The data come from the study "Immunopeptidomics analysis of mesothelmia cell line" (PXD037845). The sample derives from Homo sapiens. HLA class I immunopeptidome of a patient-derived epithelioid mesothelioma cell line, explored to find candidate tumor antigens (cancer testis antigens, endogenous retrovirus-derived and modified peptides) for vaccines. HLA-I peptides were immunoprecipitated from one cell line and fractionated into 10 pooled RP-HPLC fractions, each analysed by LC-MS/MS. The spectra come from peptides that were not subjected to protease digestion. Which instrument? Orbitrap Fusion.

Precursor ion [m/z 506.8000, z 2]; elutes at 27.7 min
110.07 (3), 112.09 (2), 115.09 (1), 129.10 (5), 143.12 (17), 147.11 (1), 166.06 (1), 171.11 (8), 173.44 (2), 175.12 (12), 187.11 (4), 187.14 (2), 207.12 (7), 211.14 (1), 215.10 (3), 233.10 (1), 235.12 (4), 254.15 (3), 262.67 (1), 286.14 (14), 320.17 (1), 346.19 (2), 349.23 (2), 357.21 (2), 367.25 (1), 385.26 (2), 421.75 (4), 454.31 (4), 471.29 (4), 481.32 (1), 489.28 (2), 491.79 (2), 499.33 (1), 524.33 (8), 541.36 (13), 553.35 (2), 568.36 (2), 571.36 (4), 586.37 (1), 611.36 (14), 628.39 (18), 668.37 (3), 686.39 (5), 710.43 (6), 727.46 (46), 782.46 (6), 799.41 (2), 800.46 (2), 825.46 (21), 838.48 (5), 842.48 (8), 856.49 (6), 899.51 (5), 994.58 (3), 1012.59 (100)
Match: AVDVSPLRR, probability 0.99
PTMs: none
Elemental formula: C43H77N15O13
Share of listed intensity explained: 77%
Bond coverage: 5 of 8
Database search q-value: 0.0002
Protein match: Small ribosomal subunit protein uS7 (RPS5, P46782)
Organism: Homo sapiens
Order not shown by the fragments: A1-V2, P6-R8
Fragment matches: precursor 1012.59, y6 727.46, y7-NH3 825.46, y5 628.39, a2 143.12, y5-NH3 611.36, b3 286.14, y4 541.36, y1 175.12, b2 171.11, y7 842.48, y4-NH3 524.33, y6-NH3 710.43, b8 838.48, y7²⁺ 421.75, internal VS 187.11, internal VD 215.10, imm(R-NH3) 112.09, internal PLR 367.25, y4-NH3²⁺ 262.67, internal PL 211.14